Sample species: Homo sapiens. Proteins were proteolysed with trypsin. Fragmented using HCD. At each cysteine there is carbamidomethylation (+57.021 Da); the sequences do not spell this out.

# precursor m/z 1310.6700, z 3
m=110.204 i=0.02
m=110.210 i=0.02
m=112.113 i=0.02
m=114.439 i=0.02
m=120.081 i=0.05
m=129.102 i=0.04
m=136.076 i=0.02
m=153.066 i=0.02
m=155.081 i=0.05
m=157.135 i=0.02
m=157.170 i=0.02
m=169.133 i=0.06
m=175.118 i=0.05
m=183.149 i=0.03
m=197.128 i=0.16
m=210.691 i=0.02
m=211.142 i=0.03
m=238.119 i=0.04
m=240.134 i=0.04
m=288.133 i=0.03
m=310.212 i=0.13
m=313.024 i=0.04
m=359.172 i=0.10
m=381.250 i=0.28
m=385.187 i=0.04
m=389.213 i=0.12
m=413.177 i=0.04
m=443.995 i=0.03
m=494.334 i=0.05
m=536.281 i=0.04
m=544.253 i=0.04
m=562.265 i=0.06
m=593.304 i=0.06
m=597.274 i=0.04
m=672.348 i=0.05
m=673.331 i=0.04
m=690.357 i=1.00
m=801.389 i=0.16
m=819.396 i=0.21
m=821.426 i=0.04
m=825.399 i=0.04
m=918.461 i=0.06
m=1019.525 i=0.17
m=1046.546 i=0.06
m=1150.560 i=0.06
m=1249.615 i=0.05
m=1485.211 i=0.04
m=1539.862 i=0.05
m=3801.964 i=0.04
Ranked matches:
  [Acetyl]-VGLAIKPGTSVEYLAPWANQIDMALVMTVEPGFGGQK (0.90)
PTMs: acetylation on the N-terminus
Elemental formula: C179H281N43O52S2
Precursor error: -5.7 ppm
From protein: Ribulose-phosphate 3-epimerase (RPE, Q96AT9)
Residues: 115-151
Stretches of unproven order: V1-L25, G34-K37
Interpreted peaks:
m=110.204 i=0.02 [none]
m=110.210 i=0.02 [none]
m=112.113 i=0.02 [none]
m=114.439 i=0.02 [none]
m=120.081 i=0.05 [imm(F)]
m=129.102 i=0.04 [y1-H2O]
m=136.076 i=0.02 [imm(Y)]
m=153.066 i=0.02 [none]
m=155.081 i=0.05 [internal PG]
m=157.135 i=0.02 [none]
m=157.170 i=0.02 [none]
m=169.133 i=0.06 [none]
m=175.118 i=0.05 [none]
m=183.149 i=0.03 [none]
m=197.128 i=0.16 [none]
m=210.691 i=0.02 [none]
m=211.142 i=0.03 [none]
m=238.119 i=0.04 [none]
m=240.134 i=0.04 [none]
m=288.133 i=0.03 [none]
m=310.212 i=0.13 [none]
m=313.024 i=0.04 [none]
m=359.172 i=0.10 [internal PGFG]
m=381.250 i=0.28 [none]
m=385.187 i=0.04 [none]
m=389.213 i=0.12 [y4]
m=413.177 i=0.04 [none]
m=443.995 i=0.03 [none]
m=494.334 i=0.05 [none]
m=536.281 i=0.04 [y5]
m=544.253 i=0.04 [internal PGFGGQ]
m=562.265 i=0.06 [none]
m=593.304 i=0.06 [y6]
m=597.274 i=0.04 [internal PWANQ]
m=672.348 i=0.05 [none]
m=673.331 i=0.04 [y7-NH3]
m=690.357 i=1.00 [y7]
m=801.389 i=0.16 [y8-H2O]
m=819.396 i=0.21 [y8]
m=821.426 i=0.04 [none]
m=825.399 i=0.04 [none]
m=918.461 i=0.06 [y9]
m=1019.525 i=0.17 [y10]
m=1046.546 i=0.06 [none]
m=1150.560 i=0.06 [y11]
m=1249.615 i=0.05 [y12]
m=1485.211 i=0.04 [none]
m=1539.862 i=0.05 [none]
m=3801.964 i=0.04 [none]